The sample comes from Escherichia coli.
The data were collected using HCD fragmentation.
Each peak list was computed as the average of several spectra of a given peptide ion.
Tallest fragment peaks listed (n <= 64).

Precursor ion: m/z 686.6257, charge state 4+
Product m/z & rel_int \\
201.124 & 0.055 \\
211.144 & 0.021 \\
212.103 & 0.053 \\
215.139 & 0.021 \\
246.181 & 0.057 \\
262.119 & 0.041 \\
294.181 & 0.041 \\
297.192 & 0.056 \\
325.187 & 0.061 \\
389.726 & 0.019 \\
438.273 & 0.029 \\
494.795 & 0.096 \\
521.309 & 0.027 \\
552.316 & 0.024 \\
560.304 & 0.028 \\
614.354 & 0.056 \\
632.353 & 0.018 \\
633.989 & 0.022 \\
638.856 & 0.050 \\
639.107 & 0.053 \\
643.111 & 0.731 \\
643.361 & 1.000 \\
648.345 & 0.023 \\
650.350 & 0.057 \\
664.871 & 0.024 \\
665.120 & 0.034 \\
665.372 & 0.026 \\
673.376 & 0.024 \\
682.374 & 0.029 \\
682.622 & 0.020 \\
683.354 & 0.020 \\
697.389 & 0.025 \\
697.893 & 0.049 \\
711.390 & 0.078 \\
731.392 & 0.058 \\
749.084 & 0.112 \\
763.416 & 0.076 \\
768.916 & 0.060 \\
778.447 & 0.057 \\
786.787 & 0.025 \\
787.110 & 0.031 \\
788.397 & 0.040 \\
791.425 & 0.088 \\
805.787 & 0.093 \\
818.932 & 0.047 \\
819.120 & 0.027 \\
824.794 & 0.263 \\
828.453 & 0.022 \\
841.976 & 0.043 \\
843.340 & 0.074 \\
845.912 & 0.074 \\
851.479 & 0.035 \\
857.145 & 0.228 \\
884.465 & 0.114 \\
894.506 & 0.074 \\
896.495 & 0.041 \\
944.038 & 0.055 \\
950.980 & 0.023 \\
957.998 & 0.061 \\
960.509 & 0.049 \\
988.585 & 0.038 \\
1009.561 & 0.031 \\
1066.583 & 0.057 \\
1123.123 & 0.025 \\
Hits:
1) SSPGGLLNMVSKRPTTEPLKEVQFK (confidence 99%)
Mods: none; Calculated monoisotopic mass: 2742.4738 Da; Explained intensity: 72%; Bond coverage: 16 of 24; Source protein: Ferrichrome outer membrane transporter/phage receptor (fhuA, P06971); Residues: 176-200; Organism: Escherichia coli; Order taken from the database: S11-T15, T16-E17, P18-L19, V22-Q23, F24-K25
Fragment annotation:
| m/z | ion |
|---|---|
| 294.181 | y2 |
| 521.309 | y4 |
| 650.350 | y5 |
| 778.447 | y6 |
| 389.726 | y6^2 |
| 988.585 | y8 |
| 494.795 | y8^2 |
| 894.506 | y15^2 |
| 944.038 | y16^2 |
| 1009.561 | y17^2 |
| 673.376 | y17^3 |
| 1066.583 | y18^2 |
| 711.390 | y18^3 |
| 1123.123 | y19^2 |
| 749.084 | y19^3 |
| 786.787 | y20^3 |
| 805.787 | y21^3 |
| 824.794 | y22^3 |
| 857.145 | y23^3 |
| 643.111 | y23^4 |
| 664.871 | y24^4 |
| 763.416 | b15^2 |
| 841.976 | y14-18^2 |
| 682.374 | precursor-17^4 |
| 212.103 | PGG internal |
| 325.187 | PGGL internal |
| 438.273 | PGGLL internal |
| 552.316 | PGGLLN internal |
| 643.361 | y23^4 isotope |
| 665.120 | y24^4 isotope |
| 665.372 | y24^4 2nd isotope |
| 682.622 | precursor-17^4 isotope |
| 787.110 | y20^3 isotope |